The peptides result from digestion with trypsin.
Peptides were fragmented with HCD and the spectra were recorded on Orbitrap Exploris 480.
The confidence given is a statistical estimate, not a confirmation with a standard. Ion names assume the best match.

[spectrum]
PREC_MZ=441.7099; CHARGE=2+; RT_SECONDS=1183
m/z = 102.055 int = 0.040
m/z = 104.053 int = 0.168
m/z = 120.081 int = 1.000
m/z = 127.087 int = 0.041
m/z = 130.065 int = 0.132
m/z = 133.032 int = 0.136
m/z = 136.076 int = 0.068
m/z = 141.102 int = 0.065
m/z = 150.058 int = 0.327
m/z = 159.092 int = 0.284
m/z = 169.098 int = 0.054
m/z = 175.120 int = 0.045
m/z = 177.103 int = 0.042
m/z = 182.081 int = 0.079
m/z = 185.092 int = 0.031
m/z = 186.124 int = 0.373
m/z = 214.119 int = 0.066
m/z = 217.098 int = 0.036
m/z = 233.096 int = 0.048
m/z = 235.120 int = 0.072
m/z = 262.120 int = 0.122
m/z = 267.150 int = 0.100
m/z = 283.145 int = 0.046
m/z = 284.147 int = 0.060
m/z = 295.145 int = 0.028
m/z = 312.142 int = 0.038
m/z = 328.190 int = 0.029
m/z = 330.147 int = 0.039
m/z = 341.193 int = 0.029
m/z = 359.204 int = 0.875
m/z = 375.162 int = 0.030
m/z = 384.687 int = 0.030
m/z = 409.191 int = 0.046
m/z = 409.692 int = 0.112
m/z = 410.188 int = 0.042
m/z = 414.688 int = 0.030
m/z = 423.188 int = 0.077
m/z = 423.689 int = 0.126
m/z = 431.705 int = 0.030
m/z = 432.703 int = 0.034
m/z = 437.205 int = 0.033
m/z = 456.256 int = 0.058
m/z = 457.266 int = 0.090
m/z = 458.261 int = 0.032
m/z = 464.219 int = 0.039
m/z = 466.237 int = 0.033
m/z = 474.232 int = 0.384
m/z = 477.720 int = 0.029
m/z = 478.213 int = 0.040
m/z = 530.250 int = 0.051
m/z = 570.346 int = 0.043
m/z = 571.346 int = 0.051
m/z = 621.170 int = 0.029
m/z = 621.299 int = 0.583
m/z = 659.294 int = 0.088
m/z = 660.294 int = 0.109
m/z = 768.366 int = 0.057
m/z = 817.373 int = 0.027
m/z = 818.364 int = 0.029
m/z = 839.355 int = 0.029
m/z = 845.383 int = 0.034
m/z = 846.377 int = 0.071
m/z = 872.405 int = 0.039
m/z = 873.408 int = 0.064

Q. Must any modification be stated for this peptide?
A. The answer is no.

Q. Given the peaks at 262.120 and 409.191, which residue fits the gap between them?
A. Spacing 147.071 -> phenylalanine (F), residue mass 147.068.

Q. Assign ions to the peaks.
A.
y1 +R: 175.12
y3 +PS: 359.20
y4 +D: 474.23
y5 +F: 621.30
y6 +F: 768.37
y6++: 384.69
b3 +GGF: 262.12
b4 +F: 409.19
y3-H2O: 341.19
precursor-H2O++: 432.70
int PS: 185.09
int FF-CO: 267.15
int FF: 295.15
immonium F: 120.08

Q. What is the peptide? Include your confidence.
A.
- GGFFDPSR	confident